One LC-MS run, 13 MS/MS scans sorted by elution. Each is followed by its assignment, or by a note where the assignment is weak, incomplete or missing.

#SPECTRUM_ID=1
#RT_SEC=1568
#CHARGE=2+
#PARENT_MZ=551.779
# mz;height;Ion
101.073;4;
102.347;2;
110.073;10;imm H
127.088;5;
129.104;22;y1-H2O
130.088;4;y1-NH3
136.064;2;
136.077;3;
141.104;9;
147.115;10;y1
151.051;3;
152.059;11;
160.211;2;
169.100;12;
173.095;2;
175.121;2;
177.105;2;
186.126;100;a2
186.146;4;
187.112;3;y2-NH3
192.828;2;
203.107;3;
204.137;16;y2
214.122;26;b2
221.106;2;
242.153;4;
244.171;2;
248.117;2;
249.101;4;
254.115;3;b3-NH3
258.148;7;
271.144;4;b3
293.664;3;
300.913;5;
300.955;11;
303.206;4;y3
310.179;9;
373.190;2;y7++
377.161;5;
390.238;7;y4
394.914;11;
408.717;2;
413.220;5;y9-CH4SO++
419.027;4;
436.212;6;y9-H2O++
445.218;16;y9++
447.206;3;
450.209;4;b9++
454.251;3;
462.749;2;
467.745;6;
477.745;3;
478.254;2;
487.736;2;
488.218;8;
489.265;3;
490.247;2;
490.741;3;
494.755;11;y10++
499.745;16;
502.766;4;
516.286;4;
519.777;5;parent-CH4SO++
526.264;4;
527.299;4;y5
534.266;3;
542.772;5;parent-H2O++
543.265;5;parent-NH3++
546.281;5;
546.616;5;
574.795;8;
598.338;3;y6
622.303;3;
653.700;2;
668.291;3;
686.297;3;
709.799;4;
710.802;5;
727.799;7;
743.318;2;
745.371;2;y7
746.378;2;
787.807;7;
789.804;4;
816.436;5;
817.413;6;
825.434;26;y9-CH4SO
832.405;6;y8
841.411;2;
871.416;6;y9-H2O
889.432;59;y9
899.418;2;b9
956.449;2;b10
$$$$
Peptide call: NVGSM(+15.99)AHSVGK [0.99]
Calculated mass: 1101.5237 Da; Bonds covered: 10 of 10; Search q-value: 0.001

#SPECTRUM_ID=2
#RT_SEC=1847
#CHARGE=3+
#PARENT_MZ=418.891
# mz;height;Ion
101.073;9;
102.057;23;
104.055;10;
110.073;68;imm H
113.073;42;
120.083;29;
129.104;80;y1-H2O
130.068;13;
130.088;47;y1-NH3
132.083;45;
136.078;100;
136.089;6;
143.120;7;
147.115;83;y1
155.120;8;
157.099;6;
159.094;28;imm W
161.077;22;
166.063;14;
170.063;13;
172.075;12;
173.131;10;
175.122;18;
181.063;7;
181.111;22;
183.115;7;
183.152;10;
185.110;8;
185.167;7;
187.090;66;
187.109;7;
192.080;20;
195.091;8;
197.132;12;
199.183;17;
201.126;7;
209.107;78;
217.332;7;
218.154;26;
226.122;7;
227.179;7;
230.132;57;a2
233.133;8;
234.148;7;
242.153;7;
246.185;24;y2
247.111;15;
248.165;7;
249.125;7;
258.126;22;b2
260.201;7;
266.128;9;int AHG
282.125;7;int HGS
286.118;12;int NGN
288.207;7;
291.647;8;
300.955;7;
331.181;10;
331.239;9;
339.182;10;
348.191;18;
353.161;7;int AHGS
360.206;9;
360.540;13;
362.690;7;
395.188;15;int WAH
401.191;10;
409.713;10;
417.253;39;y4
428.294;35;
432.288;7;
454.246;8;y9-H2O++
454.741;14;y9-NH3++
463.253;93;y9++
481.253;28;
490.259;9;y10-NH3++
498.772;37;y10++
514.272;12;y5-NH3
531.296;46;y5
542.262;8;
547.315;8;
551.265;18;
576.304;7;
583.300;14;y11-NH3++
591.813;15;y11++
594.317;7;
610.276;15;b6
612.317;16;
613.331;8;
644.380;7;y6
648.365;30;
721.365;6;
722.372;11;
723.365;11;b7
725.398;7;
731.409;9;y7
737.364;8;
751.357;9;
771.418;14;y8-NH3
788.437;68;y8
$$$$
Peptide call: AWAHGSLNGNVK selected as M+1 [0.99]
Calculated mass: 1252.6313 Da; Bonds covered: 10 of 11; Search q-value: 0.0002; Taxon: Carnobacterium divergens

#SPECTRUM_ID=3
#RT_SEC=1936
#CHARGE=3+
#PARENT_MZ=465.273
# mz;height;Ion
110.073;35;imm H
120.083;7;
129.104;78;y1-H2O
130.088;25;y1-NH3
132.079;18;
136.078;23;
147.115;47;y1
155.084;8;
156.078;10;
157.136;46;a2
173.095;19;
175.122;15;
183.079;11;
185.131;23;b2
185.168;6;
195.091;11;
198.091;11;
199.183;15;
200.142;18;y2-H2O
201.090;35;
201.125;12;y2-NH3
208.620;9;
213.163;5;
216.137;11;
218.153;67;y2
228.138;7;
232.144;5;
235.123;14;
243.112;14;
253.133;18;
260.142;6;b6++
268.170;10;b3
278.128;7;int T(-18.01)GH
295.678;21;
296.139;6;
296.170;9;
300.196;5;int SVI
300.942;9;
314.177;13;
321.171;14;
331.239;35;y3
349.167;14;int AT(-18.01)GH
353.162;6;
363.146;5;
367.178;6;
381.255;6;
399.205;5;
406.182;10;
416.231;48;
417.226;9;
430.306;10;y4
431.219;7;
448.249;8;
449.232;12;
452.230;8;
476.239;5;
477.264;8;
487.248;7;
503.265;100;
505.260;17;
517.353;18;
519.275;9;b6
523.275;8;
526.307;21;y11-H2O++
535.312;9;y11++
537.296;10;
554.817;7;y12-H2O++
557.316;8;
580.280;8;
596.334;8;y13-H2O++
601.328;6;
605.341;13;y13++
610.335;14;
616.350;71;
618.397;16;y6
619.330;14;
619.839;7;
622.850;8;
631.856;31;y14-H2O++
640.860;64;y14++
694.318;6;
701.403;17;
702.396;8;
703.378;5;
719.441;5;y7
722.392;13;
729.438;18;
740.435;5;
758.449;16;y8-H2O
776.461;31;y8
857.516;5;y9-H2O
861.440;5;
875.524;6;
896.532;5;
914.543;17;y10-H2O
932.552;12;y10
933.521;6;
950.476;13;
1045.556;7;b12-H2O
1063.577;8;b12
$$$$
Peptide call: LAT(-18.01)GHGVGTTSVIAK [0.25] or LATGHGVGT(-18.01)TSVIAK [0.20]

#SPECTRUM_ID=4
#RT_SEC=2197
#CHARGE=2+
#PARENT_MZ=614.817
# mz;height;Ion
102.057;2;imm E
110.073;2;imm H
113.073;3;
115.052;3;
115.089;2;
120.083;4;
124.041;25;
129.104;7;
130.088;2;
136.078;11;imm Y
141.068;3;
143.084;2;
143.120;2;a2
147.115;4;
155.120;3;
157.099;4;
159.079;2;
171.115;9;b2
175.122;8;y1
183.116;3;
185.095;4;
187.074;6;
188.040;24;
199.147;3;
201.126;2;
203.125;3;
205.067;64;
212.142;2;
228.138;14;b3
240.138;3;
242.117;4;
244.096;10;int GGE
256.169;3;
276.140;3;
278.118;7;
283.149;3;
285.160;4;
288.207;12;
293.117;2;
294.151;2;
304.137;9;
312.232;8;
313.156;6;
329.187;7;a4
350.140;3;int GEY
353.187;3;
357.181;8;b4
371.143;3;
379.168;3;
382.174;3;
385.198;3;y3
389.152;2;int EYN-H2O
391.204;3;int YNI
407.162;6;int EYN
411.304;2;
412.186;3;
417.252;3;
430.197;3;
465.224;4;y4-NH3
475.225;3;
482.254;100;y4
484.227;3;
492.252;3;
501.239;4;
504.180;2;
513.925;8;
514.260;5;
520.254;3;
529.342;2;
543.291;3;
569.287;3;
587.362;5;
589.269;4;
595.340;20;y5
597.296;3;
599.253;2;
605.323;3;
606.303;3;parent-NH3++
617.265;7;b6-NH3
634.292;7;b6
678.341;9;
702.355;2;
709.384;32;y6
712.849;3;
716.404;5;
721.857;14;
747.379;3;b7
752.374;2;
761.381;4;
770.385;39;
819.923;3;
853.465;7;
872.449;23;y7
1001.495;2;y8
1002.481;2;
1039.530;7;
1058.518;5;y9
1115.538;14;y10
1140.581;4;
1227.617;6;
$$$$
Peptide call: IGGEYNIPH(+15.99)GR [0.70]

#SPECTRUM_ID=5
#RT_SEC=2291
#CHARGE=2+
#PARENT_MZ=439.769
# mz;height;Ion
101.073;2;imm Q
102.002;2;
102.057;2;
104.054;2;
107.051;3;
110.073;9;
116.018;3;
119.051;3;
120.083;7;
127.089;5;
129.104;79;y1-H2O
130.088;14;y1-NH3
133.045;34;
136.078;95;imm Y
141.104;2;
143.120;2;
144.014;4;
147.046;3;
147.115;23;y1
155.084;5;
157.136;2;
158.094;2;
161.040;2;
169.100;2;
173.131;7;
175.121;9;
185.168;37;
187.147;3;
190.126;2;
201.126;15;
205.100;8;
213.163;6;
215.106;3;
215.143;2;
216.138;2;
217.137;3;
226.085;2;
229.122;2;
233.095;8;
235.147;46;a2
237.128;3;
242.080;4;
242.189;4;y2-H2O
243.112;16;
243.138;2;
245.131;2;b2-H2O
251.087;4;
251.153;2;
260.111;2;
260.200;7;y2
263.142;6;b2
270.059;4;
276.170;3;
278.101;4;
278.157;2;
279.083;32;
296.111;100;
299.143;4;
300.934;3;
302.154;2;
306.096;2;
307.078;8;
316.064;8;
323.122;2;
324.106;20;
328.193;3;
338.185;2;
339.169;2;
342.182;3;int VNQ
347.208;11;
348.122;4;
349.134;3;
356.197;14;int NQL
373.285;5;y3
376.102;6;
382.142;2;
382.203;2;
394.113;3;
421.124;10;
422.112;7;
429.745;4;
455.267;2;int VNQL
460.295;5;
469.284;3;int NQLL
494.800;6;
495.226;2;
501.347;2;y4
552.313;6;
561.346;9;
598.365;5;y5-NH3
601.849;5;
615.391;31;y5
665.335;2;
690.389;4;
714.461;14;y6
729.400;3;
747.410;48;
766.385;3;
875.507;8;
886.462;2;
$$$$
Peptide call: YVNQLLK selected as M+1 [0.95]
Calculated mass: 876.5069 Da; Bonds covered: 6 of 6; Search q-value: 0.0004

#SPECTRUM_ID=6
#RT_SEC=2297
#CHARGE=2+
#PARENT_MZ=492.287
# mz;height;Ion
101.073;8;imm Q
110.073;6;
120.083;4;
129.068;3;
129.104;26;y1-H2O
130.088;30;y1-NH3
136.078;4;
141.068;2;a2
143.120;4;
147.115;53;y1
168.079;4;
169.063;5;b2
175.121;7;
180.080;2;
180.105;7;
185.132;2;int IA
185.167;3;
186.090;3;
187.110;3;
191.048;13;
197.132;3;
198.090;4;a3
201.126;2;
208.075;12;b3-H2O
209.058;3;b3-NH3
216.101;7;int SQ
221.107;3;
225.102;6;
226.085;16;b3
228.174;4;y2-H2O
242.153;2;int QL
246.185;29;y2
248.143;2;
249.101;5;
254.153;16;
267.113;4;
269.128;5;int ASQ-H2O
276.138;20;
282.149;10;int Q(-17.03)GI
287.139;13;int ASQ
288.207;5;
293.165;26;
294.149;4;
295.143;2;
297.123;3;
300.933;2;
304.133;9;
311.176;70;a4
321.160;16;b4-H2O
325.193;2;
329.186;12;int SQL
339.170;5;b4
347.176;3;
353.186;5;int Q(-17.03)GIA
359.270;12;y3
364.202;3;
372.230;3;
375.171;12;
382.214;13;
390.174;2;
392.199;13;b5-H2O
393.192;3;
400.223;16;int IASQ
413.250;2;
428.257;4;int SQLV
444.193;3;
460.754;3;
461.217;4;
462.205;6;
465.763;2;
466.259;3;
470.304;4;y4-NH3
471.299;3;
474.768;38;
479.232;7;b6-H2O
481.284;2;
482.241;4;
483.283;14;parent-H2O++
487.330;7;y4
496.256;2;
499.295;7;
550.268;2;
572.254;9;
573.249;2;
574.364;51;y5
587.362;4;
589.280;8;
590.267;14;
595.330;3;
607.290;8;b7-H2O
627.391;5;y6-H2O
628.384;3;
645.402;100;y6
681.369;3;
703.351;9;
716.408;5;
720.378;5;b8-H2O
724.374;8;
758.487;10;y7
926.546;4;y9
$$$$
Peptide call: GQ(-17.03)GIASQLVK [0.55]

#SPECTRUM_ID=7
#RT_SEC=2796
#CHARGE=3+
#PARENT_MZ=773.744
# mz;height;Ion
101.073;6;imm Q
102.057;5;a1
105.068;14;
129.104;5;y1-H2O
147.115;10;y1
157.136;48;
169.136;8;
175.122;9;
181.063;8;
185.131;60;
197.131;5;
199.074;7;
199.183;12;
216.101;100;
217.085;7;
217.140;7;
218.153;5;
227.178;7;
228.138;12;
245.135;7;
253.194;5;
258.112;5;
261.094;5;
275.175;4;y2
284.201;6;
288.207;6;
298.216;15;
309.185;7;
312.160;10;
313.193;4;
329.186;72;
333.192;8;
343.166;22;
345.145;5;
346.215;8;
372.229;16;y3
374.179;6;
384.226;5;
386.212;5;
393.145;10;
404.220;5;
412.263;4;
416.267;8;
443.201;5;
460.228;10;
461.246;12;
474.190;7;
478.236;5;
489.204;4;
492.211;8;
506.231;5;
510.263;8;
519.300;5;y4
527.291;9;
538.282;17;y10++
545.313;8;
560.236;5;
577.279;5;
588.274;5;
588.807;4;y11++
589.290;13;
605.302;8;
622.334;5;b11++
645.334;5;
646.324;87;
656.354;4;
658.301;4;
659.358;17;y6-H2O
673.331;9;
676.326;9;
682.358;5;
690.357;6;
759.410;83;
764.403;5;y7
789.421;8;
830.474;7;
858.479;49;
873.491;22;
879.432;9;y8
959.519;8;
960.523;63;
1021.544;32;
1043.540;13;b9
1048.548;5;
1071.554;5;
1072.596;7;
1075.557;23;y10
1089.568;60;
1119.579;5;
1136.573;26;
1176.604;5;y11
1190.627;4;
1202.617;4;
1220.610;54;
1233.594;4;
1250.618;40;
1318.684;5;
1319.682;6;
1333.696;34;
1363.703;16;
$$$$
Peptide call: EILKDTDVEVTPVDSSAFPQK selected as M+1 [0.90]
Calculated mass: 2317.1689 Da; Bonds covered: 9 of 20; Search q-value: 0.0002; Taxon: Carnobacterium divergens

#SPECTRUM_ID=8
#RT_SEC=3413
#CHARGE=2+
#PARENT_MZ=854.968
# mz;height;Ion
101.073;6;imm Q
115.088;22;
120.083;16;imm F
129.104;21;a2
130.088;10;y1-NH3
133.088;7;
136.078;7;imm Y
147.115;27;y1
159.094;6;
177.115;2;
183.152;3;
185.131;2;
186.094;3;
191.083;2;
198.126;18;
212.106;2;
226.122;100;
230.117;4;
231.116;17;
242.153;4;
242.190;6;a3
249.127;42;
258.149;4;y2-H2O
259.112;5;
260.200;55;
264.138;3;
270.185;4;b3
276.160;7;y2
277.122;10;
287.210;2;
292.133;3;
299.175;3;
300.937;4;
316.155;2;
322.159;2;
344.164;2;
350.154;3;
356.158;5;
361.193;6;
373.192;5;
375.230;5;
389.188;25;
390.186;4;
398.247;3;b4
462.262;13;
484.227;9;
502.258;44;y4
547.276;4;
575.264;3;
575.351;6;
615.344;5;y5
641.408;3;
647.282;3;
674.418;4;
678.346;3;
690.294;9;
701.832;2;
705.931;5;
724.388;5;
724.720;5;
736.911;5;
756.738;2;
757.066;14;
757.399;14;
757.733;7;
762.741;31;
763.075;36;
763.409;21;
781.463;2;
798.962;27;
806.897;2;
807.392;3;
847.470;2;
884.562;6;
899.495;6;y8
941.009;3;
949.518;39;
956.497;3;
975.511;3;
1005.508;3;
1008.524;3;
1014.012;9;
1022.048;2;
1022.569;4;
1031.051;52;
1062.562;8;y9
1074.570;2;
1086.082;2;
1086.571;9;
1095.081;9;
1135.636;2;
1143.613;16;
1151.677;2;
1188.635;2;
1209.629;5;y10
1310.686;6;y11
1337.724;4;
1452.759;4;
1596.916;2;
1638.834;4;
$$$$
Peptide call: VGIQTFYGNLLPEEK selected as M+1 [0.99]
Calculated mass: 1706.8879 Da; Bonds covered: 9 of 14; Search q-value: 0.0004; Taxon: Carnobacterium divergens

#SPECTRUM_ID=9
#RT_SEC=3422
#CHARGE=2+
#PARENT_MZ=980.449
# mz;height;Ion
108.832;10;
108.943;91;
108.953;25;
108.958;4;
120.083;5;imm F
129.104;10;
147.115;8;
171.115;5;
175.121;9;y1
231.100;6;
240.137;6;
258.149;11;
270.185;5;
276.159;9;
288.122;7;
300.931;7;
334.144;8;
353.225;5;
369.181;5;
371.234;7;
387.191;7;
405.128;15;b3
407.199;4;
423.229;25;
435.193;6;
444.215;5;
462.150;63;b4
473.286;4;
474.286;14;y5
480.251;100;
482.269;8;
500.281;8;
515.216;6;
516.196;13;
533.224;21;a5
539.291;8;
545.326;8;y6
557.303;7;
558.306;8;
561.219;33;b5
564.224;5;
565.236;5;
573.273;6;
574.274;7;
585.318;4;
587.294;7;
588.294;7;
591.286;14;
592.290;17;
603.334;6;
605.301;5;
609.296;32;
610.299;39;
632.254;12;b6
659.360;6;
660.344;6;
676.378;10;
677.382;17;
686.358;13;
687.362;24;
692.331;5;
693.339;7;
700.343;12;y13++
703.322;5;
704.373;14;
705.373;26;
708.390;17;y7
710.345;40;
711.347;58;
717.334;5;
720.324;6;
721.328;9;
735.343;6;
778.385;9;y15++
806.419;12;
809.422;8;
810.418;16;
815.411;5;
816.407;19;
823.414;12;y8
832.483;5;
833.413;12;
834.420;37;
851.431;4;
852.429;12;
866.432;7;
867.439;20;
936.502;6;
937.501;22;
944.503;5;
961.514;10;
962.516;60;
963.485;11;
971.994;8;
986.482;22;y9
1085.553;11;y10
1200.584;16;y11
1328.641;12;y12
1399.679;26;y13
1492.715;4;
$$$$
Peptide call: C(+57.02)FN(-17.03)GVAQDVYDYAGGGKR [0.75]

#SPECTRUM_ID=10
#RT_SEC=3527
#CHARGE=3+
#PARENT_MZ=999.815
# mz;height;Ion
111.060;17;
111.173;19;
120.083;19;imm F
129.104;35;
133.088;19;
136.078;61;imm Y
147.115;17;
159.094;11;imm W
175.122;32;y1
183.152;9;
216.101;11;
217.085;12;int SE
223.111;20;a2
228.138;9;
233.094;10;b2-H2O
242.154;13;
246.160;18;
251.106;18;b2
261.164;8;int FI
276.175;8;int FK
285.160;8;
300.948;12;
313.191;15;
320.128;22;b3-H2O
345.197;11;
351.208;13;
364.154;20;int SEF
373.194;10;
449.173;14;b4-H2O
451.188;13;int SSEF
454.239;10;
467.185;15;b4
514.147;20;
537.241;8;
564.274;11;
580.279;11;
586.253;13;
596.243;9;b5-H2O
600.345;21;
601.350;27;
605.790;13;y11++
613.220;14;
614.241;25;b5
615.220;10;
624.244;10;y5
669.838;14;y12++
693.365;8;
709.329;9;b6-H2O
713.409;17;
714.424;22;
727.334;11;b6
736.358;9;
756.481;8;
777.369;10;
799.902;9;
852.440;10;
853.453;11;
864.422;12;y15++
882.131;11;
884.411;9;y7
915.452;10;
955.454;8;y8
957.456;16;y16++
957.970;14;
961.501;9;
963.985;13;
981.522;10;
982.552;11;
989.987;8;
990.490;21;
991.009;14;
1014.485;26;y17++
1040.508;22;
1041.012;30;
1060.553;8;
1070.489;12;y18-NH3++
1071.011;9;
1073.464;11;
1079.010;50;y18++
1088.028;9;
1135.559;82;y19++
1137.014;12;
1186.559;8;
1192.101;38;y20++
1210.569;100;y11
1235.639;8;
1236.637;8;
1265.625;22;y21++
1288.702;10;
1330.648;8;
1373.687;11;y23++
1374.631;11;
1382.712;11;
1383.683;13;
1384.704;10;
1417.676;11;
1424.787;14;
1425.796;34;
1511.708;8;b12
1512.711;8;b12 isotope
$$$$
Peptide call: YSSEFIIENWNQFKPGTAFIC(+57.02)SSDR selected as M+1 [0.99]
Calculated mass: 2995.3811 Da; Bonds covered: 15 of 24; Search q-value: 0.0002

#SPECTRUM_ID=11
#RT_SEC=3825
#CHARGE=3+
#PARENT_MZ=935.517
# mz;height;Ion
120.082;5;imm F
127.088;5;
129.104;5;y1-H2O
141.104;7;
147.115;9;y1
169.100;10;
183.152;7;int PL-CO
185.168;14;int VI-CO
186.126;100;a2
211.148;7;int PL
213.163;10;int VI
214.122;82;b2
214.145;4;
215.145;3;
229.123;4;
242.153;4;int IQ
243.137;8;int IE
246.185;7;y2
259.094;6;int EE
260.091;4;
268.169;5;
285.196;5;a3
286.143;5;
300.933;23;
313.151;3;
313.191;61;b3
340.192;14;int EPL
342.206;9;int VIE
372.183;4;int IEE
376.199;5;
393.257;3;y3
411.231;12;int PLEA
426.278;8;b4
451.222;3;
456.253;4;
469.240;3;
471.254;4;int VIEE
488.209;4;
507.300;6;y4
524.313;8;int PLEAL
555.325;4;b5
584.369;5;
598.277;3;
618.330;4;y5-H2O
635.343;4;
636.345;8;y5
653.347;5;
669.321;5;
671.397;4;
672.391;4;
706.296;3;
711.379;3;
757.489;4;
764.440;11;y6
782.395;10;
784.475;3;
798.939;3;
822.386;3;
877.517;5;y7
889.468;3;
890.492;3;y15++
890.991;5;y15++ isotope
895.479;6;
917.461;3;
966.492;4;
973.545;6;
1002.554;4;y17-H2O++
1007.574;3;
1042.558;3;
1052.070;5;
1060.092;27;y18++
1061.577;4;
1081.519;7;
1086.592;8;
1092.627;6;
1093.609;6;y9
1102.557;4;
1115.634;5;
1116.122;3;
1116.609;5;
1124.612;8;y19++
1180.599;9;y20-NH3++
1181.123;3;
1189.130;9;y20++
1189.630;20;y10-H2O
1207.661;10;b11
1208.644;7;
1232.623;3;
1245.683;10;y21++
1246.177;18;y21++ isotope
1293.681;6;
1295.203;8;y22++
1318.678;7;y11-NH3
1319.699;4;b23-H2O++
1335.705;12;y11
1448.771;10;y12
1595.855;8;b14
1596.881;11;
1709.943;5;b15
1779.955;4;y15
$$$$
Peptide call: NVVIEEPLEALFIQNSEIKENFVK selected as M+2 [0.99]
Calculated mass: 2801.4851 Da; Bonds covered: 18 of 23; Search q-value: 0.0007; Taxon: Carnobacterium divergens

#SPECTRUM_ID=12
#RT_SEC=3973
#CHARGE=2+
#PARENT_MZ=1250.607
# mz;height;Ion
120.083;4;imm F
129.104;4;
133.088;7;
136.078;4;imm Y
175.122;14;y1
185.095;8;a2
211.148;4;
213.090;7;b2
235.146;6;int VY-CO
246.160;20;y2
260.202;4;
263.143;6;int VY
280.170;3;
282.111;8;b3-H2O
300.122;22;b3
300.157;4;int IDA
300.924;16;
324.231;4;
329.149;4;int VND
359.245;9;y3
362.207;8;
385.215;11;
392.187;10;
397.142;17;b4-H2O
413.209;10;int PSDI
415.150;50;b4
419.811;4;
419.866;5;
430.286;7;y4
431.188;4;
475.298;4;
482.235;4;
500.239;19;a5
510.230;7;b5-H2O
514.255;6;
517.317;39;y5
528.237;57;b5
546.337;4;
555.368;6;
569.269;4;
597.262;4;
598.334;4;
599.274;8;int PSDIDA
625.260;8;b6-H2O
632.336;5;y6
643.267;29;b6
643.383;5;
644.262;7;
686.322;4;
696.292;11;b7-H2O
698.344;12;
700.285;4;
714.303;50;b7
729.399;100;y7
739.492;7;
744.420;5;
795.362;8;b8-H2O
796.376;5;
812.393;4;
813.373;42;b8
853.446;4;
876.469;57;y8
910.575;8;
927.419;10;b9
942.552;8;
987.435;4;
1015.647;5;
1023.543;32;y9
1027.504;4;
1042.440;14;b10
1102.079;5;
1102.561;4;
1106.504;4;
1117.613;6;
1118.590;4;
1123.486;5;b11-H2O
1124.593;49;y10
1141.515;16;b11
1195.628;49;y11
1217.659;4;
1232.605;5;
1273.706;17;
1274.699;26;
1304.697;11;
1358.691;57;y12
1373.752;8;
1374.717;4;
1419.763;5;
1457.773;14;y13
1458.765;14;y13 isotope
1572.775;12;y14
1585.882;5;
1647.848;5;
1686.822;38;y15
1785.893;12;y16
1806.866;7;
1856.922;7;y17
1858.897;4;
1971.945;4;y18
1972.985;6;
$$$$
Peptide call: DPSDIDAVNDVYATFFPDSAIAR selected as M+1 [0.99]
Calculated mass: 2498.1601 Da; Bonds covered: 21 of 22; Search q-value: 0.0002; Taxon: Carnobacterium divergens

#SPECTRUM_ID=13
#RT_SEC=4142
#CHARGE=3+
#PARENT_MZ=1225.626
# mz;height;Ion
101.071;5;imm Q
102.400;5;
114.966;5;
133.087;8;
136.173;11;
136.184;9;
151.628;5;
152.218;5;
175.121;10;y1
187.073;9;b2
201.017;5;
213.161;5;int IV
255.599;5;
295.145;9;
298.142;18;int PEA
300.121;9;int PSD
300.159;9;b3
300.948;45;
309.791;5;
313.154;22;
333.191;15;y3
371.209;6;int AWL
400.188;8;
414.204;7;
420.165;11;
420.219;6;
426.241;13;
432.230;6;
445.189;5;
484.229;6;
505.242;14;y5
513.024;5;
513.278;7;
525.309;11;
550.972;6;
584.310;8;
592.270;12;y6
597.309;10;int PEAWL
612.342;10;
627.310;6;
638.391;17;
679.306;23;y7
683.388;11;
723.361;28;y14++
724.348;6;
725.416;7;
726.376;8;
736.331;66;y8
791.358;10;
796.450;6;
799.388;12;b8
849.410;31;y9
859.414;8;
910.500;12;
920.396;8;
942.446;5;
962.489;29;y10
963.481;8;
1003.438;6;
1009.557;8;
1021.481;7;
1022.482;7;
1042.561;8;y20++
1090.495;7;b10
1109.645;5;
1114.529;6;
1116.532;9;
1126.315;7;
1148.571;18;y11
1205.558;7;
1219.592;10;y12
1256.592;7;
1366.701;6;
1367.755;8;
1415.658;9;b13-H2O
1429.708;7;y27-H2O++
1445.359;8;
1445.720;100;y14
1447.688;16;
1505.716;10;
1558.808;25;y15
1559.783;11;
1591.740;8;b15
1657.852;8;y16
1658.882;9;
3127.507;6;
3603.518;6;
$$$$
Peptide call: DALPSDSLYQETIASPSQ(+0.98)IVLPEAWLLGSSGDSAR [0.50] or DALPSDSLYQETIASPSQIVLPEAWLLGSSGDSAR selected as M+1 [0.25] or DALPSDSLYQ(+0.98)ETIASPSQIVLPEAWLLGSSGDSAR [0.10]

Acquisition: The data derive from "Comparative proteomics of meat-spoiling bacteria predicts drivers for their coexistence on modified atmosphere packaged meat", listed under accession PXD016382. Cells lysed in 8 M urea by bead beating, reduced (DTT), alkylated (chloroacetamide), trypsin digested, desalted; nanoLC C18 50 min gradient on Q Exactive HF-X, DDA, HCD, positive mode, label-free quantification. Conditions of this sample: material: bacterial cells; medium: meat simulation medium; time: exponential growth phase. For digestion, trypsin was used. Instrument = Q Exactive HF-X; fragmentation = HCD.